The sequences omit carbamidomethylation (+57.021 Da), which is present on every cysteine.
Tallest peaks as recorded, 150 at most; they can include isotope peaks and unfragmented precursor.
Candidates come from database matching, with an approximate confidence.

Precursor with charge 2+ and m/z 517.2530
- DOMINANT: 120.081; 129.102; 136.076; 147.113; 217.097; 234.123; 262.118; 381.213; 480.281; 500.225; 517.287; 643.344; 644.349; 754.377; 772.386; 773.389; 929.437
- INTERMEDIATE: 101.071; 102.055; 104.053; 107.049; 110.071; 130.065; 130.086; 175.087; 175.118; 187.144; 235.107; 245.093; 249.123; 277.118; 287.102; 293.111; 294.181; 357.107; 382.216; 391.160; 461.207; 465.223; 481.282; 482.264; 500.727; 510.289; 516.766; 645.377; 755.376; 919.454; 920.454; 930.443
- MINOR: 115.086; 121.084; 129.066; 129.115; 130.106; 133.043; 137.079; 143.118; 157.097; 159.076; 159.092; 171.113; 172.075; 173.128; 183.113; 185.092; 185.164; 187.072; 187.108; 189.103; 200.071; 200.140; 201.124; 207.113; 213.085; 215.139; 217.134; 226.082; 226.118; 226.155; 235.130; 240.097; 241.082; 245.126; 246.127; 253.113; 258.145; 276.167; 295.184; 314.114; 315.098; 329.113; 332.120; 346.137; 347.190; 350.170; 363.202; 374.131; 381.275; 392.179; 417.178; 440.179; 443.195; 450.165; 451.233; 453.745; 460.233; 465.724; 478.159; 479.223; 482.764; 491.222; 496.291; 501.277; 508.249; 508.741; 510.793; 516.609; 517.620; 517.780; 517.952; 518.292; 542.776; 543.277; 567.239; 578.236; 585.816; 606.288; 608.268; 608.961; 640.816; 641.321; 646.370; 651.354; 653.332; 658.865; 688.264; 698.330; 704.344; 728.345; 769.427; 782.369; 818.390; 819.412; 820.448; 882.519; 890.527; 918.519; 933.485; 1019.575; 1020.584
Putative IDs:
#1 NFEYVSFK | 99%
Modified residues: none
Explained intensity: 62%
Specificity: one end was not made by the enzyme
Residues whose order the peaks leave open: none
Assigned peaks: y1 (147.113), y2 (294.181), y3 (381.213), y4 (480.281), y5 (643.344), y6 (772.386), y7 (919.454), y7²⁺ (460.233), b2 (262.118), b3 (391.160), y1-H2O (129.102), y1-NH3 (130.086), y3-H2O (363.202), y6-H2O (754.377), b2-NH3 (245.093), b3-NH3 (374.131), a2 (234.123), precursor-H2O²⁺ (508.249), precursor-NH3²⁺ (508.741), int(VS) (187.108), int(SF-CO) (207.113), int(SF-H2O) (217.097), int(SF) (235.107), int(FE-CO) (249.123), int(FE) (277.118), int(EY) (293.111), int(YVS) (350.170), int(EYV) (392.179), int(FEY) (440.179), E immonium (102.055), F immonium (120.081), Y immonium (136.076), F immonium isotope (121.084), Y immonium isotope (137.079), y2 isotope (295.184), y3 isotope (382.216), y4 isotope (481.282), y5 isotope (644.349), y6-H2O isotope (755.376), y6 isotope (773.389), y7 isotope (920.454)

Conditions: Experimental condition: material: tempeh; extract: SDS lysate, S-Trap tryptic peptides. Proteins were digested with trypsin. MS2 spectra: HCD, acquired on Orbitrap Exploris 480.